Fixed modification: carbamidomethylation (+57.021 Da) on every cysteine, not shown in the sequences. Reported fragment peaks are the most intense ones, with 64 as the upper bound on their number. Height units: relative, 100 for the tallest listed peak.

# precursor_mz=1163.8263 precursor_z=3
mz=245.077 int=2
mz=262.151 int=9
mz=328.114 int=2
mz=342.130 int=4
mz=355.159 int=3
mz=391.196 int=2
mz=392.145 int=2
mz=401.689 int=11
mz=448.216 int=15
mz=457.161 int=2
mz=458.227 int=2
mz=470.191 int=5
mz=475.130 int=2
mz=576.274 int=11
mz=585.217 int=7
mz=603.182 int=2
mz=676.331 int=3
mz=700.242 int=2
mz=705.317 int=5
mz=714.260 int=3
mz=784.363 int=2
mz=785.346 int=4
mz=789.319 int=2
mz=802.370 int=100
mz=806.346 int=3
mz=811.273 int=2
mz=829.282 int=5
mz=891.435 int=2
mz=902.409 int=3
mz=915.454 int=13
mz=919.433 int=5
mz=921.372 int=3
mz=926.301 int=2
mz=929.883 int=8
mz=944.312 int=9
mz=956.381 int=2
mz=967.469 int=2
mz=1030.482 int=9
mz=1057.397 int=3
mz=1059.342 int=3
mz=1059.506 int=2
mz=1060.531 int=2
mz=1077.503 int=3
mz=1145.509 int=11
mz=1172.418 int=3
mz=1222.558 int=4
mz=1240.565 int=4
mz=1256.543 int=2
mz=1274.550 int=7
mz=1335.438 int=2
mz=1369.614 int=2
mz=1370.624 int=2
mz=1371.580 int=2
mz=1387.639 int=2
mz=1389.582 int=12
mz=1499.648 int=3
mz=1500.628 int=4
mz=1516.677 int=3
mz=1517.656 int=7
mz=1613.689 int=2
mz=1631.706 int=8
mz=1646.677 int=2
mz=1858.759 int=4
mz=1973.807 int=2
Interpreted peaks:
802.370	y7
448.216	y4
915.454	y8
1389.582	y12
1145.509	y10
401.689	y7(2+)
576.274	y5
262.151	y2
1030.482	y9
929.883	y16(2+)
1631.706	b14
1274.550	y11
585.217	internal-PDEQD
705.317	y6
919.433	b8
470.191	internal-PDEQ
1858.759	y16
342.130	internal-EDP
1222.558	b11-H2O
1240.565	b11
785.346	y7-NH3
1500.628	b13-NH3 isotope
676.331	b6
902.409	b8-NH3
1516.677	b13
714.260	internal-PDEQDE
1077.503	b10
355.159	internal-PEQ
1499.648	b13-NH3
921.372	y16-NH3(2+)
457.161	internal-EDPD
1256.543	y11-H2O
1613.689	b14-H2O
391.196	y3
1371.580	y12-H2O
458.227	y8(2+)
891.435	a8
245.077	internal-ED
1646.677	y14
784.363	y7-H2O
1387.639	b12
392.145	internal-FED
1370.624	b12-H2O isotope
475.130	internal-DEDD
1369.614	b12-H2O
328.114	internal-DPD
Candidate: IGINYDGWGTYFEDPDEQDEDDLPEQGESR (very high)
Elemental formula: C150H209N37O60
Theoretical neutral mass: 3488.4440 Da
Precursor error: +3.7 ppm
Intensity explained: 85%
Backbone bonds with an ion: 19 of 29
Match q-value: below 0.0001
Species: Photorhabdus laumondii
Precursor neutral mass: 3488.457 Da
Order not shown by the fragments: I1-D6, G7-W8, G9-T10, P15-D16, E17-Q18, S29-R30

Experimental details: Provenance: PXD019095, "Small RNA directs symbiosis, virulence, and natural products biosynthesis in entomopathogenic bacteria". Source organism: Photorhabdus laumondii. Protease used: trypsin. The mass spectrometer was Q Exactive.